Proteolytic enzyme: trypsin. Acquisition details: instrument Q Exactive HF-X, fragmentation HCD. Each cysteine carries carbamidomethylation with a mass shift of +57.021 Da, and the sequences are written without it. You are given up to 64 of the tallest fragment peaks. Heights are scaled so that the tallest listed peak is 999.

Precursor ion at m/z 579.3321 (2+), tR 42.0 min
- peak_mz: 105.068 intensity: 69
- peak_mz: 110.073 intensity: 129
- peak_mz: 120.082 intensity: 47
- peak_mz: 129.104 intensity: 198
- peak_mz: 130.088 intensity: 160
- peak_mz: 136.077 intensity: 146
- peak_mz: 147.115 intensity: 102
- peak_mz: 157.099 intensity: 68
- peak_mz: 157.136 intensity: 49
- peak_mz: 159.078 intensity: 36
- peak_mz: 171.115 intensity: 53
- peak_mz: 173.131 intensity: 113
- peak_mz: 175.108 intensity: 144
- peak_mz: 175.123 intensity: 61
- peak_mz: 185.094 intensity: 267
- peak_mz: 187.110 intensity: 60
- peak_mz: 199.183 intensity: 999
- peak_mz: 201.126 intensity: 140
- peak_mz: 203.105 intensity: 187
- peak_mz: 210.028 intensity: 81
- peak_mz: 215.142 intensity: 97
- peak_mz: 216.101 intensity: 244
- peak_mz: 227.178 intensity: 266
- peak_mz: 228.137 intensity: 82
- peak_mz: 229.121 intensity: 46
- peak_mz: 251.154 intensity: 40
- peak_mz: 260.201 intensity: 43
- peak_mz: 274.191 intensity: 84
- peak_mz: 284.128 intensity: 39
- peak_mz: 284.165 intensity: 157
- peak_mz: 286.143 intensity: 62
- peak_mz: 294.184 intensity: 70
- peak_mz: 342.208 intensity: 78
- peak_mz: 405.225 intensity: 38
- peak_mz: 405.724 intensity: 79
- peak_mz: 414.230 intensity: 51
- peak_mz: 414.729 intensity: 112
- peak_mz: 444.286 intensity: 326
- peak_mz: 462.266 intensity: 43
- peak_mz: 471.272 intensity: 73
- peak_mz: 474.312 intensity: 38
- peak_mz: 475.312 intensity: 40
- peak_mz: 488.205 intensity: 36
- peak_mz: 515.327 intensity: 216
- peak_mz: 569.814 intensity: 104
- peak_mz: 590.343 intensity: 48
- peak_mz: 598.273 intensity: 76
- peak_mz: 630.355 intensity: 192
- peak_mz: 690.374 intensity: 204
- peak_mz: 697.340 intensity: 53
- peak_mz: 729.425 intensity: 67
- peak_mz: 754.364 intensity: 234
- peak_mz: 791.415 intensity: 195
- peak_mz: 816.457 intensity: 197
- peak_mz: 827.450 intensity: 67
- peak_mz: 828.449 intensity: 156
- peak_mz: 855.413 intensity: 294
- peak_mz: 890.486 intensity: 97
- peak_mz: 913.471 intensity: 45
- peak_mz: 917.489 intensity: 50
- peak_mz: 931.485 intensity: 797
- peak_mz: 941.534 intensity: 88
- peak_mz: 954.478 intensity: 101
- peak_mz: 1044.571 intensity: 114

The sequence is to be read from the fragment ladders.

The neutral mass is 1156.650 Da for the 2+ precursor at m/z 579.3321.

The y-ion series, read from the C-terminus, with a start of 19.018 (water plus a proton):
y1 147.115: +128.097 = K
y2 260.201: +113.086 = L/I
y4 444.286: +184.085 = a gap that fits P + S (order open)
y5 515.327: +71.041 = A
y6 630.355: +115.028 = D
y7 729.425: +99.070 = V
y8 816.457: +87.032 = S
y9 931.485: +115.028 = D
y10 1044.571: +113.086 = L/I
End of the y ladder to MH+: 113.09 = L/I

b series | from N-terminus | start H+ (1.007):
b2 227.178: +226.171 = a mass that would fit L/I + L/I
b3 342.208: +115.030 = D

Partial sequence: LLDSVDA<gap 184.085>LK. Each L may be isoleucine.

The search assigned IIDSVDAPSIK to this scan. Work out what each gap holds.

184.085 = PS (calculated 184.085)
Its calculated mass is 1156.634 Da, and the precursor gives 1156.650.

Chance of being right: 99%
Fragment matches:
129.104,y1-H2O
130.088,y1-NH3
147.115,y1
157.099,internal PS-CO
173.131,internal SI-CO
185.094,internal PS
187.110,internal SV
199.183,a2
201.126,internal SI
227.178,b2
229.121,internal ID
260.201,y2
284.128,internal DAP
286.143,internal VDA
342.208,b3
444.286,y4
515.327,y5
630.355,y6
729.425,y7
816.457,y8
913.471,y9-H2O
931.485,y9
1044.571,y10